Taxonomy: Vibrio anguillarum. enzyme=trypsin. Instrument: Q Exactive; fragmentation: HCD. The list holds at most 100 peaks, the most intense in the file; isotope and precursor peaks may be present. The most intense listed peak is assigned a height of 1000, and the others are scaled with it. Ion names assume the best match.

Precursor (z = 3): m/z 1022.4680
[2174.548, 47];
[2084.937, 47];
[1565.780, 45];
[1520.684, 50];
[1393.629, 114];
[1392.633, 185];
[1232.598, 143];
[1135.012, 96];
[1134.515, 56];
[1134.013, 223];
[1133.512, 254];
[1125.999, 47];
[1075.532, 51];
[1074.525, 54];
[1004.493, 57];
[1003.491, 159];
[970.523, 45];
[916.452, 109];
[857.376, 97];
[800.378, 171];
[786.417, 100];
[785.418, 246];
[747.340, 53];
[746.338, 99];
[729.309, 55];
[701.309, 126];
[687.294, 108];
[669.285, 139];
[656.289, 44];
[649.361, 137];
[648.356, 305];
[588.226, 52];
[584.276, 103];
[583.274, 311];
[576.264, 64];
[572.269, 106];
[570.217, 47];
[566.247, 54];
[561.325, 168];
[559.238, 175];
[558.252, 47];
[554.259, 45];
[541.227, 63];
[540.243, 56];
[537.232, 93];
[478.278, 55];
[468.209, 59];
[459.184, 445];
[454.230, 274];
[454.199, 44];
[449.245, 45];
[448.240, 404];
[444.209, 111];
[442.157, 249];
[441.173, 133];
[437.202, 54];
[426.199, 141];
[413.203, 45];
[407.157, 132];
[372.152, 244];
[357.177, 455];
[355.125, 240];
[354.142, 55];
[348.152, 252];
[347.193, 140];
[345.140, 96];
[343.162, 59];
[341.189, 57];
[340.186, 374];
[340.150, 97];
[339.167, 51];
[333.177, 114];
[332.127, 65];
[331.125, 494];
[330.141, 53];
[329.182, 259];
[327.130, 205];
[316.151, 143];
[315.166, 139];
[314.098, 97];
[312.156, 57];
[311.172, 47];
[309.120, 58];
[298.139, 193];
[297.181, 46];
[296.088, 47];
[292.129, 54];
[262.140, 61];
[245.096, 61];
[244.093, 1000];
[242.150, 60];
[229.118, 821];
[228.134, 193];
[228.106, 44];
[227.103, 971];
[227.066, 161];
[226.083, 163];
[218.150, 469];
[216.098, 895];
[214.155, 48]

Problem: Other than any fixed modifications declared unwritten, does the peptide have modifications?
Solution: Yes, it has carbamidomethylation on C15.

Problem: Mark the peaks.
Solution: 218.15 y2, 347.19 y3, 448.24 y4, 561.33 y5, 648.36 y6, 785.42 y7, 916.45 y8, 1003.49 y9, 1074.53 y10, 1232.60 y12, 1392.63 y13, 1520.68 y14, 1133.51 y20^2, 229.12 b2, 316.15 b3, 444.21 b4, 559.24 b5, 687.29 b6, 800.38 b7, 329.18 y3-H2O, 298.14 b3-H2O, 426.20 b4-H2O, 541.23 b5-H2O, 669.29 b6-H2O, 327.13 internal ESQ-H2O, 331.13 internal SQD, 340.19 internal IPE, 345.14 internal ESQ, 357.18 internal DQI, 372.15 internal QDQ, 407.16 internal NEY, 454.23 internal DQIP, 459.18 internal SQDQ, 583.27 internal PELNE, 746.34 internal PELNEY, 332.13 internal SQD M+1, 341.19 internal IPE M+1, 449.25 y4 M+1, 584.28 internal PELNE M+1, 649.36 y6 M+1, 747.34 internal PELNEY M+1, 786.42 y7 M+1, 1004.49 y9 M+1, 1075.53 y10 M+1, 1134.01 y20^2 M+1, 1134.52 y20^2 M+2, 1135.01 y20^2 M+3, 1393.63 y13 M+1

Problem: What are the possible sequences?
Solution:
  VESQDQIPELNEYQC(cam)GTASMHSLTEAK (confidence 99%)

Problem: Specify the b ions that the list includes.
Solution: b2, b3, b4, b5, b6 and b7.

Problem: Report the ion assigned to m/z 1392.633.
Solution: m/z 1392.633: y13, the last 13 residues (CGTASMHSLTEAK), charge 1+.